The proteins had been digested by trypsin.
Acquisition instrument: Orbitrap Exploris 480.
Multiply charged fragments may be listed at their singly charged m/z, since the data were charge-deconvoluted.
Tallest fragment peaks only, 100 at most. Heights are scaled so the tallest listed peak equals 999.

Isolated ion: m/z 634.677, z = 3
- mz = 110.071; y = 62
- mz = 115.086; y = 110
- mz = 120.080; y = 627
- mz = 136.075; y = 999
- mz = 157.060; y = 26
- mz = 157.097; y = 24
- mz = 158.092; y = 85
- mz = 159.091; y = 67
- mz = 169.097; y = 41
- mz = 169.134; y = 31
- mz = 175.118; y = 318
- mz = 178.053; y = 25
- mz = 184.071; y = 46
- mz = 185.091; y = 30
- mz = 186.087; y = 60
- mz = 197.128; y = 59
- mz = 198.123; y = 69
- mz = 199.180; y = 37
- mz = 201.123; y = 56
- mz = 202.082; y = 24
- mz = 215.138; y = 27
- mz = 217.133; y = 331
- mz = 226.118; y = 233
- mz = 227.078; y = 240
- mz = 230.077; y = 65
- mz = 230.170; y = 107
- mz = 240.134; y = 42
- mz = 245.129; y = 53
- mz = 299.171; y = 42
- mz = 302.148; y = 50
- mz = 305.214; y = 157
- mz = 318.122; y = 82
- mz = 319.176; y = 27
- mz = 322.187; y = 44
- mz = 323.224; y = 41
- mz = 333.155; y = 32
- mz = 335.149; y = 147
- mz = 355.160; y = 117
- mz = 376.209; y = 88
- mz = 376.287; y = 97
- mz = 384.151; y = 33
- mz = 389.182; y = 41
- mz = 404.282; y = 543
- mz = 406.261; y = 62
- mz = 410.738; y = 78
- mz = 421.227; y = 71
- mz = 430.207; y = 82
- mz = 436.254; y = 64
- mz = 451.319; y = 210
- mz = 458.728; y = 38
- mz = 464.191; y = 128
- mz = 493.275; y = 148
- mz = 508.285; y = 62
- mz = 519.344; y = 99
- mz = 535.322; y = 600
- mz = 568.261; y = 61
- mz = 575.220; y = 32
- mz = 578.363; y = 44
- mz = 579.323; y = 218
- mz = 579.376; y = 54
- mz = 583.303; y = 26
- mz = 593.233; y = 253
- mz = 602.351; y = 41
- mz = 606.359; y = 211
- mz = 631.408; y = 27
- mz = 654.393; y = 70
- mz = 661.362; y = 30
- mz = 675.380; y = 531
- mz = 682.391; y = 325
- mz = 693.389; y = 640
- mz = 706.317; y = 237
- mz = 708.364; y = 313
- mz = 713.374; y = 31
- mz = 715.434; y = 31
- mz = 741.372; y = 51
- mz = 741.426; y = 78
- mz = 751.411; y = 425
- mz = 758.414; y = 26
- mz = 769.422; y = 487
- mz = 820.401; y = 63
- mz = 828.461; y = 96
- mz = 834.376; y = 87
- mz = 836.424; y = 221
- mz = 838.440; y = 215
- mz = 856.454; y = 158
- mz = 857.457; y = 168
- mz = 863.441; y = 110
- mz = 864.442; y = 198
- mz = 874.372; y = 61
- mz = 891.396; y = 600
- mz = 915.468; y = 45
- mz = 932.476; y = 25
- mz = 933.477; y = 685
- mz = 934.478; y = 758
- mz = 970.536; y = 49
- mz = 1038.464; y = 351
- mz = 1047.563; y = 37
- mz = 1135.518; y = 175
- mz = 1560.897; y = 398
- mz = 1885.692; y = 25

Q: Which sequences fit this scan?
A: (tmtpro)-MGLSYLPQEASVFR
Match probability: 0.99

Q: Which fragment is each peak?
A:
120.080 → immonium F
136.075 → immonium Y
158.092 → y1-NH3
175.118 → y1
305.214 → cleaved tag
322.187 → y2
355.160 → int(PQE)
436.254 → b1
458.728 → y8-NH3++
493.275 → b2
508.285 → y4
578.363 → a3
579.323 → y5
606.359 → b3
675.380 → b4-H2O
693.389 → b4
708.364 → y6
828.461 → a5
836.424 → y7
838.440 → b5-H2O
856.454 → b5
857.457 → b5 13C
915.468 → y8-H2O
933.477 → y8
934.478 → y8 13C

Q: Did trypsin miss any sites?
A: It has none.

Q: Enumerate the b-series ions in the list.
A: b1, b2, b3, b4 and b5.

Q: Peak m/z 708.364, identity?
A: m/z 708.364 is labelled y6, which refers to the last 6 residues (EASVFR), charge 1+.

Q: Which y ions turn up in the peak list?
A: y1, y2, y4, y5, y6, y7 and y8.